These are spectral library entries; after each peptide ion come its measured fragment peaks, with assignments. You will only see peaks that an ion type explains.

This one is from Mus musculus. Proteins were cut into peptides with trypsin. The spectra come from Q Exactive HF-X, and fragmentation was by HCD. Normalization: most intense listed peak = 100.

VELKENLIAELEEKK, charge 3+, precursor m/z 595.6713
129.102/90 = y1-H2O
130.086/24 = y1-NH3
147.112/34 = y1
201.123/33 = a2
229.119/27 = b2
275.207/20 = y2
485.270/16 = LKEN internal
500.267/12 = ELKE internal
533.289/15 = y4
599.341/15 = b5
646.374/22 = y5
713.386/27 = b6
775.414/38 = y6
778.943/12 = y13++
779.441/13 = y13++ iso1
826.465/69 = b7
828.447/10 = y7-H2O
846.454/100 = y7
959.532/15 = y8
ID confidence: near certain

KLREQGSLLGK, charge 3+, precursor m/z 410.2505
86.097/67 = immonium L/I
101.107/5 = a1
102.055/11 = immonium E
129.102/100 = y1-H2O
130.086/40 = y1-NH3
147.112/40 = y1
173.128/8 = SL-CO internal
186.124/18 = y2-H2O
187.107/9 = y2-NH3
201.123/11 = SL internal
204.134/60 = y2
242.186/13 = b2
314.207/5 = SLL internal
317.217/19 = y3
319.685/5 = b5-NH3++
348.196/5 = b6-NH3++
391.711/18 = b7-NH3++
400.222/12 = b7++
404.574/79 = precursor-NH3+++
430.300/6 = y4
448.256/13 = b8-NH3++
456.763/18 = b8++
471.233/10 = REQG internal
494.282/16 = y9++
541.819/5 = b10++
542.311/10 = y10-NH3++
550.824/86 = y10++
574.352/6 = y6
782.418/14 = b7-NH3
895.495/12 = b8-NH3
912.519/6 = b8
ID confidence: near certain